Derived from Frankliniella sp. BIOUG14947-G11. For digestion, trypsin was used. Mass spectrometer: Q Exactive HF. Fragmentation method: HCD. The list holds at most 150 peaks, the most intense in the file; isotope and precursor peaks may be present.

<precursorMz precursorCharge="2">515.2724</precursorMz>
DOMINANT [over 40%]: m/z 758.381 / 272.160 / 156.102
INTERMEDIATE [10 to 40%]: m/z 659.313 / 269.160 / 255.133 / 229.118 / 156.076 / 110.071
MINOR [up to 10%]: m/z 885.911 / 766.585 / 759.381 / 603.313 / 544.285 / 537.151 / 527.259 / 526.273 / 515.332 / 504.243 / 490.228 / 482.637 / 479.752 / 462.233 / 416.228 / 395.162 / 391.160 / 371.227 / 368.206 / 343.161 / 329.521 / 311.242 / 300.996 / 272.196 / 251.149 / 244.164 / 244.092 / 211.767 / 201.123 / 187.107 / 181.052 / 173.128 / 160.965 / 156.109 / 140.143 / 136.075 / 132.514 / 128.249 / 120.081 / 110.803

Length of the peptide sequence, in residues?
A total of 8 residues.

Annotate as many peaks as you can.
156.076 y1 +H | 269.160 y2 +L | 416.228 y3 +F | 544.285 y4 +Q | 659.313 y5 +D | 758.381 y6 +V | 479.752 y7++ +K[+72.0211] | 272.160 b2 +AK[+72.0211] | 371.227 b3 +V | 251.149 y2-H2O | 526.273 y4-H2O | 527.259 y4-NH3 | 255.133 b2-NH3 | 244.164 a2 | 244.092 int(DQ) | 343.161 int(VDQ) | 391.160 int(DQF) | 490.228 int(VDQF) | 504.243 int(DQFL) | 110.071 imm(H) | 120.081 imm(F) | 759.381 y6 iso1

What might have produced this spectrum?
AK[+72.0211]VDQFLH
ID confidence: fairly high, 90%

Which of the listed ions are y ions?
y1, y2, y3, y4, y5, y6 and y7.